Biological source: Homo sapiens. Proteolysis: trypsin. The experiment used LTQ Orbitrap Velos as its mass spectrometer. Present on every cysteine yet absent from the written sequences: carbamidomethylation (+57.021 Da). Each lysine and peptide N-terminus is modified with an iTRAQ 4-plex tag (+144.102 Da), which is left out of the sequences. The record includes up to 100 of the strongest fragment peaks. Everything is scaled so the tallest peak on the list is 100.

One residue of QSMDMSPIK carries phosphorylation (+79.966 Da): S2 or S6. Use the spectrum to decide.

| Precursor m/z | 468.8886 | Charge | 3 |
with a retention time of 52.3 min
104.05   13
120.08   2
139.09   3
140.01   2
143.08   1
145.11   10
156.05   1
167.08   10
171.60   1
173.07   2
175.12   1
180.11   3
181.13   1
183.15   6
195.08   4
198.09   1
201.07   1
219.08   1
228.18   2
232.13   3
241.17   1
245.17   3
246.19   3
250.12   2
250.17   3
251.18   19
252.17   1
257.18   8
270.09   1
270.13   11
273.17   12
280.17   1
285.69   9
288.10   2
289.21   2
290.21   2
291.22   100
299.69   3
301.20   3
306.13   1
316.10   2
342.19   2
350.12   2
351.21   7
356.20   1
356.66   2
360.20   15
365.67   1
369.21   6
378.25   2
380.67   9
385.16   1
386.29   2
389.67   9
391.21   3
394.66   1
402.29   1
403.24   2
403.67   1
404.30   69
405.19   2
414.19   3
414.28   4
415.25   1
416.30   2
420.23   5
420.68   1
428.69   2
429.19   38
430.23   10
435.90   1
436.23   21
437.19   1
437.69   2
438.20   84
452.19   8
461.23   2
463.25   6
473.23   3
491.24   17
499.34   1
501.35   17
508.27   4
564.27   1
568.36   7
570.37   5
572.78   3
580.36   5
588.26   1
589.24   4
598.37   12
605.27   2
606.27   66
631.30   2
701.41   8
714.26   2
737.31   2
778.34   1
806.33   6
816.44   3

It is on S6, making the peptide QSMDMS[+79.9663]PIK. Modification at S6 explains b2 at 360.20, b3 at 491.24 and b4 at 606.27; modification at S2 does not.

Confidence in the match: 0.99
Ion assignments:
imm M 104.05
intact tag 145.11
int SM-H2O 201.07
int SM 219.08
a1 245.17
y3++ 251.18
b1 273.17
y4-H3PO4++ 285.69
y1 291.22
b2-H2O 342.19
y5-H3PO4++ 351.21
b2 360.20
y2-H2O 386.29
y2 404.30
precursor-H3PO4+++ 436.23
a3 463.25
b3-H2O 473.23
b3 491.24
y3 501.35
y4-H3PO4 570.37
b4-H2O 588.26
b4-NH3 589.24
b4 606.27
y5-H3PO4 701.41
b5 737.31
b6-H3PO4 806.33
y6-H3PO4 816.44